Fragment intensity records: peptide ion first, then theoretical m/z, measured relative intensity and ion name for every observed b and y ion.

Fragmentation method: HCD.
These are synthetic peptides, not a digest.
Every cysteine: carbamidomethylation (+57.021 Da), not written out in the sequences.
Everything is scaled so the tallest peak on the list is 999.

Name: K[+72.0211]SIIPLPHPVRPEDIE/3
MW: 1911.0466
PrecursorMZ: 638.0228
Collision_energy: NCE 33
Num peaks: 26
148.060 28 y1
201.123 142 b3²⁺
261.145 14 y2
288.155 171 b2
401.239 224 b3
411.260 56 b7²⁺
477.748 24 y8²⁺
479.790 17 b8²⁺
514.324 56 b4
546.278 97 y9²⁺
594.804 368 y10²⁺
602.267 74 y5
611.376 35 b5
651.346 37 y11²⁺
699.872 362 y12²⁺
724.460 67 b6
756.414 110 y13²⁺
758.368 99 y6
812.956 32 y14²⁺
856.473 53 y15²⁺
954.489 999 y8
958.572 24 b8
1091.548 82 y9
1188.601 418 y10
1301.685 37 y11
1398.738 235 y12

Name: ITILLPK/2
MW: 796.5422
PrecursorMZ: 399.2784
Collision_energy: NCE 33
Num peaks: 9
147.113 141 y1
215.139 359 b2
244.166 999 y2
328.223 289 b3
357.250 160 y3
441.307 29 b4
470.334 86 y4
583.418 70 y5
684.465 107 y6

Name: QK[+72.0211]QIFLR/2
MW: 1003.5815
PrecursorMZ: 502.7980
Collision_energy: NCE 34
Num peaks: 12
175.119 370 y1
288.203 209 y2
329.182 126 b2
435.271 617 y3
438.769 20 y6²⁺
457.241 29 b3
548.355 494 y4
570.325 5 b4
676.414 999 y5
717.393 5 b5
830.477 7 b6
876.530 140 y6

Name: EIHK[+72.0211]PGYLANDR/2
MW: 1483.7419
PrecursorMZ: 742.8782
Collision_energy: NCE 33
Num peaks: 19
175.119 94 y1
243.134 2 b2
290.146 6 y2
380.193 257 b3
404.189 8 y3
453.227 5 y8²⁺
475.226 19 y4
553.285 16 y9²⁺
580.309 101 b4
588.310 24 y5
621.815 74 y10²⁺
734.383 15 b6
751.373 12 y6
808.395 47 y7
897.446 3 b7
905.448 999 y8
1081.568 3 b9
1105.564 177 y9
1242.623 36 y10